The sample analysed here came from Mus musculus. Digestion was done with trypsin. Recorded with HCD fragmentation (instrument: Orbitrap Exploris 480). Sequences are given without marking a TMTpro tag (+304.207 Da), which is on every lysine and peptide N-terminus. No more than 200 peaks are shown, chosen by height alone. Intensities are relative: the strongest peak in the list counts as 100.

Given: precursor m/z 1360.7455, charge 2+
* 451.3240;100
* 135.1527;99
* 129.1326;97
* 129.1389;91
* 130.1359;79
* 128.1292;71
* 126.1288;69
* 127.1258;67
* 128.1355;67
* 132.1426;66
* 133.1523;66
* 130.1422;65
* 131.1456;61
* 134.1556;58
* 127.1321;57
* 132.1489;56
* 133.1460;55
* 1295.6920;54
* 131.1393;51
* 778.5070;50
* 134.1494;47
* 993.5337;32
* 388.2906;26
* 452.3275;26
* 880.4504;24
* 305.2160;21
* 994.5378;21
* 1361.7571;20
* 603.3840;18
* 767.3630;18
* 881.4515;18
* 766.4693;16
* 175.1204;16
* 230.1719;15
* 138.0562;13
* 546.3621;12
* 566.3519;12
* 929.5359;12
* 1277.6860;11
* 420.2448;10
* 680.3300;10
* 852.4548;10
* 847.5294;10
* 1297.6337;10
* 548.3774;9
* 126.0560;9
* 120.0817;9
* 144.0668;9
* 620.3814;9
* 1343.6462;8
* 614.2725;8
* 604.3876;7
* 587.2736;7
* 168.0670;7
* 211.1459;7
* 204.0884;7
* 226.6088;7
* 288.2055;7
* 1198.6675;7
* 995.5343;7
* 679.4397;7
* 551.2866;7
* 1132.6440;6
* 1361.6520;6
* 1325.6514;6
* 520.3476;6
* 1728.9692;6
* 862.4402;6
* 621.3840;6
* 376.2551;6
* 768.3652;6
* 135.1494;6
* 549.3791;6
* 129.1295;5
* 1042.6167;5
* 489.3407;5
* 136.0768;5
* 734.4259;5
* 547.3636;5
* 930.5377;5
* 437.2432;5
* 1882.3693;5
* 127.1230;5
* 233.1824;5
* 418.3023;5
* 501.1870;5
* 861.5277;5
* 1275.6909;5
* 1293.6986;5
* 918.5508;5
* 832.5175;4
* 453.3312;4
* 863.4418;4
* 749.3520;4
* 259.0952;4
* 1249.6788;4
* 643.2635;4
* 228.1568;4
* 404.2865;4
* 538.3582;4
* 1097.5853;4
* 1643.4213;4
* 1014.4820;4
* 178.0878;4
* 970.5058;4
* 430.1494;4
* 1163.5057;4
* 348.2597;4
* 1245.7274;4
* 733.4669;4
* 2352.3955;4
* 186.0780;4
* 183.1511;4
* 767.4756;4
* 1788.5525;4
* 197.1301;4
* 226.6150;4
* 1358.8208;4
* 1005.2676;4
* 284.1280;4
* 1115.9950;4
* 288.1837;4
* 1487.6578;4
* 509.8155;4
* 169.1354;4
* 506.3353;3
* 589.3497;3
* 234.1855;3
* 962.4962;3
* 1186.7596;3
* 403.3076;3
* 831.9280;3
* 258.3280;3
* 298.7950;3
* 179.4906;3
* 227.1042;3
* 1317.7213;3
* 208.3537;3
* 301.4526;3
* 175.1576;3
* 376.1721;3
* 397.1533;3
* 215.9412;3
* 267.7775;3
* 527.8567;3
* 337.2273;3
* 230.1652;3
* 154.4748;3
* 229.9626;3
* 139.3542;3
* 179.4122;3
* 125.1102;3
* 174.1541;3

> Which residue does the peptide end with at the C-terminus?
Lysine, symbol K.

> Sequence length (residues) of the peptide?
18 residues in total.

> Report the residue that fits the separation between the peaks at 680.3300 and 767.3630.
Measured gap 87.0330 versus residue mass 87.0320: a match to serine (S).

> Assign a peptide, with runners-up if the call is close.
DMESLLPLMNMVIYSIDK
Confidence: confident, 99%

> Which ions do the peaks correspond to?
m/z 451.32: y1+
m/z 566.35: y2+
m/z 679.44: y3+
m/z 766.47: y4+
m/z 929.54: y5+
m/z 1042.62: y6+
m/z 420.24: b1+
m/z 551.29: b2+
m/z 680.33: b3+
m/z 767.36: b4+
m/z 880.45: b5+
m/z 993.53: b6+
m/z 749.35: b4-H2O+
m/z 862.44: b5-H2O+
m/z 852.45: a5+
m/z 587.27: int PLMNM
m/z 136.08: imm. Y
m/z 305.22: intact tag
m/z 126.13: reporter
m/z 127.12: reporter
m/z 127.13: reporter
m/z 127.13: reporter
m/z 128.13: reporter
m/z 128.14: reporter
m/z 129.13: reporter
m/z 129.13: reporter
m/z 129.14: reporter
m/z 130.14: reporter
m/z 130.14: reporter
m/z 131.14: reporter
m/z 131.15: reporter
m/z 132.14: reporter
m/z 132.15: reporter
m/z 133.15: reporter
m/z 133.15: reporter
m/z 134.15: reporter
m/z 134.16: reporter
m/z 135.15: reporter
m/z 135.15: reporter
m/z 452.33: y1+ 13C
m/z 453.33: y1+ 13C2
m/z 767.48: y4+ 13C
m/z 768.37: b4+ 13C
m/z 863.44: b5-H2O+ 13C
m/z 881.45: b5+ 13C
m/z 930.54: y5+ 13C
m/z 994.54: b6+ 13C
m/z 995.53: b6+ 13C2

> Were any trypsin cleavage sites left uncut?
No.

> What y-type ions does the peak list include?
y1, y2, y3, y4, y5 and y6.

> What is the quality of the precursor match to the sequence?
By calculation the m/z is 1360.7321, which means an error of +9.9 ppm.